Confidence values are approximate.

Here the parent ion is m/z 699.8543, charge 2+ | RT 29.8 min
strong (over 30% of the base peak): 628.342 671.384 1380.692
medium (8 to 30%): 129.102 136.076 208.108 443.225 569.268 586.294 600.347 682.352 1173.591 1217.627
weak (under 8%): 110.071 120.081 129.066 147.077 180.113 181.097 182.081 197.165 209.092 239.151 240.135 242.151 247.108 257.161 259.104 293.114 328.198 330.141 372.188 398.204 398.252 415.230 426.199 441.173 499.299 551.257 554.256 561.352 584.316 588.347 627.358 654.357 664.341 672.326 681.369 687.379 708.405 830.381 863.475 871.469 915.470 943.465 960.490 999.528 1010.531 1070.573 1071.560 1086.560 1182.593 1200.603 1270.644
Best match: QPSSQYRIKEY [99%]
Calculated mass: 1397.6939 Da | Intensity explained: 22% | Organism: Homo sapiens | Measured neutral mass: 1397.694 Da | Order not fixed by the main ion series: R7-I8, K9-E10
What each peak is: 1173.591 [y9+]; 208.108 [b2-H2O+]; 1217.627 [b10+]; 136.076 [imm. Y]; 830.381 [b7-NH3+]; 871.469 [y6+]; 1200.603 [b10-NH3+]; 1086.560 [y8+]; 209.092 [b2-NH3+]; 293.114 [y2-H2O+]; 960.490 [b8+]; 1071.560 [b9-NH3+]; 182.081 [y1+]; 999.528 [y7+]; 708.405 [y5+]; 1070.573 [b9-H2O+]; 943.465 [b8-NH3+]; 1270.644 [y10+]; 561.352 [int YRIK]

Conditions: The biological material was derived from Homo sapiens. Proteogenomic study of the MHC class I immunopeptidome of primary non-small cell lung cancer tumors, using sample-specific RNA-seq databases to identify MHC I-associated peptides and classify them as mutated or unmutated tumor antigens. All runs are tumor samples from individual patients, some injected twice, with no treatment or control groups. The sample: material: lung tumor tissue; clinical group: non-small cell lung carcinoma; extract: MHC class I immunoprecipitation (W6/32), eluted peptides. The workflow contained no protease digestion step. Source instrument: orbitrap.